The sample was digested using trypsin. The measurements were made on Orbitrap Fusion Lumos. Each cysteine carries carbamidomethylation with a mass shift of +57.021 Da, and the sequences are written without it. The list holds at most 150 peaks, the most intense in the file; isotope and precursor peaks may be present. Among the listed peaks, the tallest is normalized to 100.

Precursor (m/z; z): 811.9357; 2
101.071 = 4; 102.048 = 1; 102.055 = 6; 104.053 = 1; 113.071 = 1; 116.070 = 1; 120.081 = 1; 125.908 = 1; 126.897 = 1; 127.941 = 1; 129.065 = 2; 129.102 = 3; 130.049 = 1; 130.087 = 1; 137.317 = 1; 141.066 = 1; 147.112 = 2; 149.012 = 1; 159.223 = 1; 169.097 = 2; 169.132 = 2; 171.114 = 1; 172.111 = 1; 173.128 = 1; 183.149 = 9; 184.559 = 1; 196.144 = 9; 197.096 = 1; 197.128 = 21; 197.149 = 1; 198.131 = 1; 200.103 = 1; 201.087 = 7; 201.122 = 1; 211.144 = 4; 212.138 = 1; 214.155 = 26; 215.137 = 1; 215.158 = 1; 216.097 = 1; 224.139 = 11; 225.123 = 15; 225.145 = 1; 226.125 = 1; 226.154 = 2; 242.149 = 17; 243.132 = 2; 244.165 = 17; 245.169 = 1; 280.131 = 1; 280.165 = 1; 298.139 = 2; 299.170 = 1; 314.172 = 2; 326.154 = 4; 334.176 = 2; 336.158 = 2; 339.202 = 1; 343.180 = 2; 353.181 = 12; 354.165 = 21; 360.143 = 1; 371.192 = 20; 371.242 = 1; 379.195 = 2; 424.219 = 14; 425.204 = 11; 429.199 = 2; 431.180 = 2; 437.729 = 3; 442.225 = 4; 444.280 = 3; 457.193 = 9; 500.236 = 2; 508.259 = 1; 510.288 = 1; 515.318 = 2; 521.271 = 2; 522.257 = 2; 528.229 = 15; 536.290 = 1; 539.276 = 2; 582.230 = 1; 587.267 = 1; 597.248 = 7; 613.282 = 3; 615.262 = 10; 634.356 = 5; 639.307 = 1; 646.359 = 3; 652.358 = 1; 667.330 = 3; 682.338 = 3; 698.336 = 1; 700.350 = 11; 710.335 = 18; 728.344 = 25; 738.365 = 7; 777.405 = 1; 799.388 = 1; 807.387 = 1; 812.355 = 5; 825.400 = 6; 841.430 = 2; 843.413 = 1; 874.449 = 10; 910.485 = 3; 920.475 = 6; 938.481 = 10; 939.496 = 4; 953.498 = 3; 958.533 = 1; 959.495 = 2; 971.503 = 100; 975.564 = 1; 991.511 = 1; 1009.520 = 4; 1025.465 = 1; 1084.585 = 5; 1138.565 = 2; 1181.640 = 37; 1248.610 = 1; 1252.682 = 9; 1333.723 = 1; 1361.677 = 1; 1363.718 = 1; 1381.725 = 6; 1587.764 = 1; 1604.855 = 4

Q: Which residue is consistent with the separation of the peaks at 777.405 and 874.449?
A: Subtraction gives 97.044, which matches the residue mass of proline (P) (97.053).

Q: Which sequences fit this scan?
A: QLEAPLPPMMASLPK
Confidence in the match: 99%
Not ruled out: nothing close

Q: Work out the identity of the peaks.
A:
  147.11 y1
  244.17 y2
  444.28 y4
  515.32 y5
  646.36 y6
  777.41 y7
  874.45 y8
  437.73 y8++
  971.50 y9
  1084.59 y10
  1181.64 y11
  1252.68 y12
  1381.73 y13
  242.15 b2
  371.19 b3
  442.23 b4
  539.28 b5
  652.36 b6
  129.10 y1-H2O
  130.09 y1-NH3
  226.15 y2-H2O
  953.50 y9-H2O
  1363.72 y13-H2O
  224.14 b2-H2O
  225.12 b2-NH3
  353.18 b3-H2O
  354.17 b3-NH3
  424.22 b4-H2O
  425.20 b4-NH3
  521.27 b5-H2O
  522.26 b5-NH3
  634.36 b6-H2O
  959.50 b9-H2O
  1248.61 b12-H2O
  1361.68 b13-H2O
  101.07 a1
  214.16 a2
  169.10 internal AP
  173.13 internal SL-CO
  183.15 internal PL-CO
  201.09 internal EA
  201.12 internal SL
  211.14 internal PL
  215.14 internal LE-CO
  243.13 internal LE
  280.13 internal EAP-H2O
  298.14 internal EAP
  314.17 internal LEA
  326.15 internal PPM
  360.14 internal PMM
  431.18 internal PMMA
  457.19 internal PPMM
  528.23 internal PPMMA
  536.29 internal PLPPM
  615.26 internal PPMMAS
  667.33 internal PLPPMM
  102.06 immonium E
  104.05 immonium M
  215.16 a2 M+1
  226.13 b2-NH3 M+1
  245.17 y2 M+1

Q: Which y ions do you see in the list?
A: y1, y2, y4, y5, y6, y7, y8, y9, y10, y11, y12 and y13.

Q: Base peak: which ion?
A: m/z 971.503 = y9; the last 9 residues (PPMMASLPK), charge 1+.

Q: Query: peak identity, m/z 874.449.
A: m/z 874.449 is identified as y8, representing the last 8 residues (PMMASLPK), charge 1+.